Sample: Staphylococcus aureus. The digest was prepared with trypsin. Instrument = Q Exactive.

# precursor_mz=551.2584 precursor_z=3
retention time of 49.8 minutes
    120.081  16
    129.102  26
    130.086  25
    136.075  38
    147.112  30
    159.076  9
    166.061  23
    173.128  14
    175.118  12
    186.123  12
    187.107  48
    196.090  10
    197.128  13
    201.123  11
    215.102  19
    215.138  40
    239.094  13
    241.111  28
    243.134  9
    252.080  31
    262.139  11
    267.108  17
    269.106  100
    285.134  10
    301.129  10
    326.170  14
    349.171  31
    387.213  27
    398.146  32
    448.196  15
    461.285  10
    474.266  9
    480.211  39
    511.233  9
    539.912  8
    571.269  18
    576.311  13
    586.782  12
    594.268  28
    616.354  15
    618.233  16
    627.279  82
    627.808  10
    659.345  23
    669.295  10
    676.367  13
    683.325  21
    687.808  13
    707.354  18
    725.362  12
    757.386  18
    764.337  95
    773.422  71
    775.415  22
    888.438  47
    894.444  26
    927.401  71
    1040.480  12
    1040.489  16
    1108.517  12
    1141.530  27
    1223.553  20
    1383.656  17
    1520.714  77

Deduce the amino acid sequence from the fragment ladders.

The precursor sits at m/z 551.2584 with charge 3+, so the neutral mass is 1650.753 Da.

y series, read from the C-terminus, beginning at water plus a proton (19.018):
y1 147.112: +128.094 = K
y2 262.139: +115.027 = D
y3 349.171: +87.032 = S
y4 480.211: +131.040 = M
y5 627.279: +147.068 = F
y6 764.337: +137.058 = H
y7 927.401: +163.064 = Y
y8 1040.489: +113.088 = L/I
y9 1141.530: +101.041 = T
y11 1383.656: +242.126 = maybe E + L/I, or K + N; order not shown
y12 1520.714: +137.058 = H
From the final y ion to the full peptide (MH+): 131.05 = M

b ions: N-terminus first, starting mass one proton (1.007):
b2 269.106: +268.099 = maybe H + M; order not shown
b3 398.146: +129.040 = E
b4 511.233: +113.087 = L/I
b6 725.362: +214.129 = maybe L/I + T; order not shown

Sequence matched: MHELTIYHFMSDK (theoretical mass 1650.753 Da). The masses do not tell L from I, so that choice is not read from the ladders.

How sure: 99%
Marked peaks: 120.08 (Imm-F), 129.10 (y1-H2O+), 130.09 (y1-NH3+), 136.08 (Imm-Y), 147.11 (y1+), 197.13 (int LT-H2O), 215.14 (int LT), 241.11 (a2+), 243.13 (int EL), 262.14 (y2+), 267.11 (int HE), 269.11 (b2+), 285.13 (int HF), 301.13 (int YH), 349.17 (y3+), 398.15 (b3+), 448.20 (int YHF), 480.21 (y4+), 511.23 (b4+), 571.27 (y9++), 586.78 (b9++), 594.27 (b5-H2O+), 627.28 (y5+), 627.81 (y10++), 683.33 (y11-H2O++), 707.35 (b6-H2O+), 725.36 (b6+), 764.34 (y6+), 927.40 (y7+), 1040.49 (y8+), 1141.53 (y9+), 1383.66 (y11+), 1520.71 (y12+)